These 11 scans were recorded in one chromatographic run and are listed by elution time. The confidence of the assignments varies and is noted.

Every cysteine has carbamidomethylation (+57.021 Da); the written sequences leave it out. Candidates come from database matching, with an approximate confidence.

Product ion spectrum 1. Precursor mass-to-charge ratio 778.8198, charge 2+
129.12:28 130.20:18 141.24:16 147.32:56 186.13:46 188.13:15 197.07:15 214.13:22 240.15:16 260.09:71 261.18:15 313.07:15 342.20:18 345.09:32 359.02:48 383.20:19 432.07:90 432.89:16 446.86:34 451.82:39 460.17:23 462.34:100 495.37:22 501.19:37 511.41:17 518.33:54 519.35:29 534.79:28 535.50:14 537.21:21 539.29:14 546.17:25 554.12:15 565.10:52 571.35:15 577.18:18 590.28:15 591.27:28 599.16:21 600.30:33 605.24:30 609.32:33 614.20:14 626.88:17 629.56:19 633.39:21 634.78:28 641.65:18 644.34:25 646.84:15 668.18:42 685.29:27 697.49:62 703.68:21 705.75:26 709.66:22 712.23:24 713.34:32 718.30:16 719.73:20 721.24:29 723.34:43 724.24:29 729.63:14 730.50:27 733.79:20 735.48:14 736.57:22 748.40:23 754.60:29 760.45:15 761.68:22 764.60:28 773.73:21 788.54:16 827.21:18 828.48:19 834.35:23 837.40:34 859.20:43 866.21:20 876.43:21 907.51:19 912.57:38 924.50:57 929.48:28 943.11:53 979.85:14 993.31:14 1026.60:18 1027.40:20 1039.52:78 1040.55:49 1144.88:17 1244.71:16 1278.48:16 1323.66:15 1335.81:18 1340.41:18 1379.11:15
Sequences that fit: no peptide assigned

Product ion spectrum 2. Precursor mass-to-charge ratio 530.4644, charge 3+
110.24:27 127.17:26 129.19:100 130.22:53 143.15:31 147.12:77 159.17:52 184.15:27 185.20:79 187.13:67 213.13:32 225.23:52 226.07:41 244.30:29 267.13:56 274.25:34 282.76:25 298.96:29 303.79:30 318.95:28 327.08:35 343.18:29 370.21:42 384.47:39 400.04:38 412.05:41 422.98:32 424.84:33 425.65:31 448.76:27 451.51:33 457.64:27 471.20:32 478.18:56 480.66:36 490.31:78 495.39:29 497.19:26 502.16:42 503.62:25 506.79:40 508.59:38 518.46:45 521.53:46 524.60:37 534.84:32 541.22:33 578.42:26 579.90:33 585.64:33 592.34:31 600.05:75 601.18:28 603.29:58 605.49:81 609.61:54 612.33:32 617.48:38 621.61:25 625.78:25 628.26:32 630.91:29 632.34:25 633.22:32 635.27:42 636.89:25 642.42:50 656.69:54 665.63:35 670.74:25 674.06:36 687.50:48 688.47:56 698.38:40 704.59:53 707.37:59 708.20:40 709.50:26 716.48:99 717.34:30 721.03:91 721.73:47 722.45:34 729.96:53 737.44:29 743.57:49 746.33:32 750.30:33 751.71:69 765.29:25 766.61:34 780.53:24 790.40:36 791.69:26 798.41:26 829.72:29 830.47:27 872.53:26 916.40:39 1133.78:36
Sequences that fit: unassigned

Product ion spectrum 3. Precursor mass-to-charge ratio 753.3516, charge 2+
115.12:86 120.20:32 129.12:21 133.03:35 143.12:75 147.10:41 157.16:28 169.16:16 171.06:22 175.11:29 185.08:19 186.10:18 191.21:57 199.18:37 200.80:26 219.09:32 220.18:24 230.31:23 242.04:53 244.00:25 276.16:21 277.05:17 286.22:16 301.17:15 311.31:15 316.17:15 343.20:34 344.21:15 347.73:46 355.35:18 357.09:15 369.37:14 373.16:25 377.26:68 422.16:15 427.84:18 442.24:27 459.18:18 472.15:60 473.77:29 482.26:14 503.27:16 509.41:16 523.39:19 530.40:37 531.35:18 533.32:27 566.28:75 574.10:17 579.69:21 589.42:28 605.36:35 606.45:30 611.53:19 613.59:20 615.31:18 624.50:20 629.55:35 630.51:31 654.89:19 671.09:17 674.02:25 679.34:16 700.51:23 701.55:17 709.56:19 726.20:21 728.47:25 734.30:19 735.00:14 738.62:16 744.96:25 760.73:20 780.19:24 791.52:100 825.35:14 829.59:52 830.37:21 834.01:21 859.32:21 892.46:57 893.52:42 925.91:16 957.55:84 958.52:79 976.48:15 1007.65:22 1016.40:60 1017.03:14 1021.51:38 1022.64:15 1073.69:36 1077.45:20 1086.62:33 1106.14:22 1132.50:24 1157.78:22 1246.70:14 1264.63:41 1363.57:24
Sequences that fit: no reliable match

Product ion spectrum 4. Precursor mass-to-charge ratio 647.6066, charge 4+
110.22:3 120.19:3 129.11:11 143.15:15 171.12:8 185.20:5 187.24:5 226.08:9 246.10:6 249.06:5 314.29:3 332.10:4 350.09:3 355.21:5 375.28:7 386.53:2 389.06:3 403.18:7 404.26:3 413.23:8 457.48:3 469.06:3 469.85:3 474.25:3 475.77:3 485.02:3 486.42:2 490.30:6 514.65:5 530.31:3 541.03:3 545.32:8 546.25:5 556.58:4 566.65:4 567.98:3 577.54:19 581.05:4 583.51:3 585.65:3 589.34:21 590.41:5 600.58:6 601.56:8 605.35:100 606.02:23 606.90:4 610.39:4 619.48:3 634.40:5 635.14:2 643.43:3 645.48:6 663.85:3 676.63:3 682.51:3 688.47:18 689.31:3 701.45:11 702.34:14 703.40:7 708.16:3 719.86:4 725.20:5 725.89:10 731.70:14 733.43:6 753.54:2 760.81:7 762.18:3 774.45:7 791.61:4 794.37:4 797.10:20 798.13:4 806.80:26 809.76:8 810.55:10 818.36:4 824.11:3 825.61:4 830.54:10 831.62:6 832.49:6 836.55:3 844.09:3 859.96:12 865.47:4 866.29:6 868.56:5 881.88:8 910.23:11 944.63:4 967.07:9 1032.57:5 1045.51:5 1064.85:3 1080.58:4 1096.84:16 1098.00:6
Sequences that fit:
1. AVPKEMLTVVDRPVVQHVVDEAR, probable
Modified residues: none
Error: +0.8 ppm
Matched intensity: 26%
Protein match: UTP--glucose-1-phosphate uridylyltransferase (galU, A0A2N9AP30)
Assignments: 246.10 y2; 375.28 y3; 490.30 y4; 589.34 y5; 688.47 y6; 413.23 y7^2; 859.96 y15^2; 910.23 y16^2; 1096.84 y19^2; 731.70 y19^3; 806.80 y21^3; 171.12 b2; 881.88 b16^2; 143.15 a2; 590.41 y5+i; 689.31 y6+i

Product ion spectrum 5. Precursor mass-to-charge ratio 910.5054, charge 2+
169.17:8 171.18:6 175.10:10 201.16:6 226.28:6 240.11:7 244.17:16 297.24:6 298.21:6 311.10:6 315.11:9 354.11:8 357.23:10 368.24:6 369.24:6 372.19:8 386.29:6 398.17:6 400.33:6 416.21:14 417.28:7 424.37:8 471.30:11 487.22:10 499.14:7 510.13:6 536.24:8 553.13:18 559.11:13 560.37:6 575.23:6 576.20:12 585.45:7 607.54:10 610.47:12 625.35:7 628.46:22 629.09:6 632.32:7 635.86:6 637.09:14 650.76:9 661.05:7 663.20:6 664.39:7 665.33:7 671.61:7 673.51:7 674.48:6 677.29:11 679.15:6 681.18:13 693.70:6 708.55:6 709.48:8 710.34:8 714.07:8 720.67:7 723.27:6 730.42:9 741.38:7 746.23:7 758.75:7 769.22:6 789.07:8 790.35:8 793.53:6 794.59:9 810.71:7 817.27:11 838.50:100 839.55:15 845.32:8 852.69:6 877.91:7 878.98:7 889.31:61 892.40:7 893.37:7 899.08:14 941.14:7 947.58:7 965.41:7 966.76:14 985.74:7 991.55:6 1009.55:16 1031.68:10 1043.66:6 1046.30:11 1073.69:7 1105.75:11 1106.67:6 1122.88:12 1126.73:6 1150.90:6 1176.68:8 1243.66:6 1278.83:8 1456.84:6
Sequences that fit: no peptide assigned

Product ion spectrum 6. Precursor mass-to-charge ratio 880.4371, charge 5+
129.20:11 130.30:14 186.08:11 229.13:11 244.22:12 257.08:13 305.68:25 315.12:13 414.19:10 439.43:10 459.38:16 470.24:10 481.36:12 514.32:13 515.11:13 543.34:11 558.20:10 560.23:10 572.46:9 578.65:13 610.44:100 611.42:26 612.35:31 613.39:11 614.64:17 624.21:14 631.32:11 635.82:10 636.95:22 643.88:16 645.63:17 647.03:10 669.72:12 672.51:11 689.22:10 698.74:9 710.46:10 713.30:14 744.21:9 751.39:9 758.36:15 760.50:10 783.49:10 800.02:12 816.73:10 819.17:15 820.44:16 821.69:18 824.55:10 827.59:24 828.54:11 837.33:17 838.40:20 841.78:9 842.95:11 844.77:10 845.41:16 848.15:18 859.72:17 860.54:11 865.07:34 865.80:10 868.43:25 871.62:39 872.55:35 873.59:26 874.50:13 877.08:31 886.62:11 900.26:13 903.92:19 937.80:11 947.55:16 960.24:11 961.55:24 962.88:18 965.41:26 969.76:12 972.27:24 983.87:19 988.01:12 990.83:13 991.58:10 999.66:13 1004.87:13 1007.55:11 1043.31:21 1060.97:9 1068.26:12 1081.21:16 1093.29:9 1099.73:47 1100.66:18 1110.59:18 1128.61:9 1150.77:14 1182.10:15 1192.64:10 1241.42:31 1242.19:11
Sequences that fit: no reliable match

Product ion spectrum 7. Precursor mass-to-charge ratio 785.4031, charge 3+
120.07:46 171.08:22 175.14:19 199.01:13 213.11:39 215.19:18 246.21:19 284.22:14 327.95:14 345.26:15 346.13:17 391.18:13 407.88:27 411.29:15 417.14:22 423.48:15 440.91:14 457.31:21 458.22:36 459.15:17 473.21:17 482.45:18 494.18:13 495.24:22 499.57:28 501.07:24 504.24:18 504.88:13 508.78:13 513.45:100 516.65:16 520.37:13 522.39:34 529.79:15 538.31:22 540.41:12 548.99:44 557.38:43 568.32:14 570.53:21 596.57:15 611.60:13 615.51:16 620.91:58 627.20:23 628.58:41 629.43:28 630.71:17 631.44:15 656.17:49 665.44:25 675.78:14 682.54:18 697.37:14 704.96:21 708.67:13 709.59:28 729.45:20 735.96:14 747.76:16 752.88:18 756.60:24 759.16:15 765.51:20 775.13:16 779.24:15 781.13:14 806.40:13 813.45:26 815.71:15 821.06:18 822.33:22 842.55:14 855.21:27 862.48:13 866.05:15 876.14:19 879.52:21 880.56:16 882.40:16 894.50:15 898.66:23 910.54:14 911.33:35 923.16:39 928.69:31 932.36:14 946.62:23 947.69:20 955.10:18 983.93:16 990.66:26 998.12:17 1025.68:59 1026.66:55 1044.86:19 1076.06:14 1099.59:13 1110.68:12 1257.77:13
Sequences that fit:
1. QVQRPDDGFVDAPDGQAVLLGR with an M+1 precursor, probable
Modified residues: none
Matched intensity: 25%
Assignments: 175.14 y1; 345.26 y3; 458.22 y4; 557.38 y5; 628.58 y6; 756.60 y7; 813.45 y8; 928.69 y9; 1025.68 y10; 548.99 y11^2; 656.17 y13^2; 729.45 y14^2; 815.71 y16^2; 522.39 b9^2; 1257.77 b11; 215.19 y2-NH3; 879.52 b8-NH3; 120.07 immonium F

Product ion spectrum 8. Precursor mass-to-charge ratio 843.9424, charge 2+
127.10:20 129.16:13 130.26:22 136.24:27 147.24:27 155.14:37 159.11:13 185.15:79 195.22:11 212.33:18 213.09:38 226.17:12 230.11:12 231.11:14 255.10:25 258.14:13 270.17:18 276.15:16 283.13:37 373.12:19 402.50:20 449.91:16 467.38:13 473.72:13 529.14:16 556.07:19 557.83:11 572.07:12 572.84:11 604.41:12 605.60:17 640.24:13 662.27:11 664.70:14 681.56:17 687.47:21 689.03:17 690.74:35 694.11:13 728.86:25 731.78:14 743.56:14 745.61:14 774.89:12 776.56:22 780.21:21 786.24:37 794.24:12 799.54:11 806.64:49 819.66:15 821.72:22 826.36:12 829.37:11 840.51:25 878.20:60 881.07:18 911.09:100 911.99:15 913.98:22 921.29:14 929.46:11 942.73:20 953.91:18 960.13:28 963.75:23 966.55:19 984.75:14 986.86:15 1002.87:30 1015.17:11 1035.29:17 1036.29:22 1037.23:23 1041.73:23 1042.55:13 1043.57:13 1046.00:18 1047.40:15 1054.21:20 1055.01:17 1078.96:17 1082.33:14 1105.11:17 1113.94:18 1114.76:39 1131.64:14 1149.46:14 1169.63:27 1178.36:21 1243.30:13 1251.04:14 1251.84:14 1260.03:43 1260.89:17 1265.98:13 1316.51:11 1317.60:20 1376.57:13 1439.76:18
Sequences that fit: no peptide assigned

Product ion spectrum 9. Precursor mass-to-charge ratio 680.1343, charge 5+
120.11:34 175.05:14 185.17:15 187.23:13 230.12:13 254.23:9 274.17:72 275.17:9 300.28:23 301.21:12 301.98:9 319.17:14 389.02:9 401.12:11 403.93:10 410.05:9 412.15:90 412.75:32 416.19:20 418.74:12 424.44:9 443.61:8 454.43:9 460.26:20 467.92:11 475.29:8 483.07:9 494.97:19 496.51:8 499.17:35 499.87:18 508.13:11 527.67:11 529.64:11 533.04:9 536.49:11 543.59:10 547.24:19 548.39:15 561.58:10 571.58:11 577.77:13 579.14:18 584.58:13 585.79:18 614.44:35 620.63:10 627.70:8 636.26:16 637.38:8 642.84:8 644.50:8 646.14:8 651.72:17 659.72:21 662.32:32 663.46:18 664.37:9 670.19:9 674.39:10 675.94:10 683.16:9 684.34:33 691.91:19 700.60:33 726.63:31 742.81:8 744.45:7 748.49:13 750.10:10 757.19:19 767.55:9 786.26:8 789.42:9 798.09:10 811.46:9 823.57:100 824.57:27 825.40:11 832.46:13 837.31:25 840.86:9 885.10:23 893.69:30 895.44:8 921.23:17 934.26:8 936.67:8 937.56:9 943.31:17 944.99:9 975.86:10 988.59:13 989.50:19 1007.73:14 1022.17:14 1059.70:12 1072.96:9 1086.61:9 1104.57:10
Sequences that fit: no confident match

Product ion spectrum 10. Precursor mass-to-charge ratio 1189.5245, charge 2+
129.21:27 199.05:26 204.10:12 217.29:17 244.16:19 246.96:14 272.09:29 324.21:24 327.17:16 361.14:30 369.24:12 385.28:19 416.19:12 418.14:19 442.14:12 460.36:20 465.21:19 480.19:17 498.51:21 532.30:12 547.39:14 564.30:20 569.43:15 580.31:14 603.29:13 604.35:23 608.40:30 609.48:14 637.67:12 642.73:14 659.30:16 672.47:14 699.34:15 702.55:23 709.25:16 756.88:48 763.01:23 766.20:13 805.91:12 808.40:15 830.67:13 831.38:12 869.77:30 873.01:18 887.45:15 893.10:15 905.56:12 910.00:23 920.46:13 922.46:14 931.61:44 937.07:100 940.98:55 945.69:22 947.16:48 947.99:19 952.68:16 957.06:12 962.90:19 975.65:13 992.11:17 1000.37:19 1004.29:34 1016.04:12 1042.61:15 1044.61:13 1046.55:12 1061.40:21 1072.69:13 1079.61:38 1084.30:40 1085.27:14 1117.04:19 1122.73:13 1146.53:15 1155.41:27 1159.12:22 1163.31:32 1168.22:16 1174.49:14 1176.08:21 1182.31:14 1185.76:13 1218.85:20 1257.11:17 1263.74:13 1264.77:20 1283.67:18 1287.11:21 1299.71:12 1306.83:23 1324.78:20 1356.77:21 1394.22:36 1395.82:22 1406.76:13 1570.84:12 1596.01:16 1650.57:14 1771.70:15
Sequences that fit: no reliable match

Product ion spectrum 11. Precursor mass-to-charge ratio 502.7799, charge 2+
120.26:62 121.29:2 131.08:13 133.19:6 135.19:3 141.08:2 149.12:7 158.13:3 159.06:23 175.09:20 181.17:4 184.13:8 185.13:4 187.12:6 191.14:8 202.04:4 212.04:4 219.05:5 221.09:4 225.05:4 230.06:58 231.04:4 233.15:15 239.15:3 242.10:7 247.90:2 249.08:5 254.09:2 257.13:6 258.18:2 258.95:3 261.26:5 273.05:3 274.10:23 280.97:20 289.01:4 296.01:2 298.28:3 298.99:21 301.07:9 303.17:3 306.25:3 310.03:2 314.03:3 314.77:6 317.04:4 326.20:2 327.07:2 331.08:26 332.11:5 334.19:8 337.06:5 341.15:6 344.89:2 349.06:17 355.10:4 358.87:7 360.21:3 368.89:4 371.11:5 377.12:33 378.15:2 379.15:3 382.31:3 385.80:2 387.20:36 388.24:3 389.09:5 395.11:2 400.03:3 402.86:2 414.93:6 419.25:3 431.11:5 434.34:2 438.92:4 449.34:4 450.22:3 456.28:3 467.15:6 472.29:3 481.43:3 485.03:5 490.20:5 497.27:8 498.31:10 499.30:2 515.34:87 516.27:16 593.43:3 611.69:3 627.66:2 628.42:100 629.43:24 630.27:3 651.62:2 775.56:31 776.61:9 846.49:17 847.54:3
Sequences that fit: no peptide assigned

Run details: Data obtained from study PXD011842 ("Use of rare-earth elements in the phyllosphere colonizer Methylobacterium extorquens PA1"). Sample origin: Methylorubrum extorquens PA1. The sample: strain: PA1; material: bacterial cells. The sample was digested using trypsin. Acquired on Orbitrap Fusion with HCD. The fragment scans are low resolution (about ±0.5 m/z).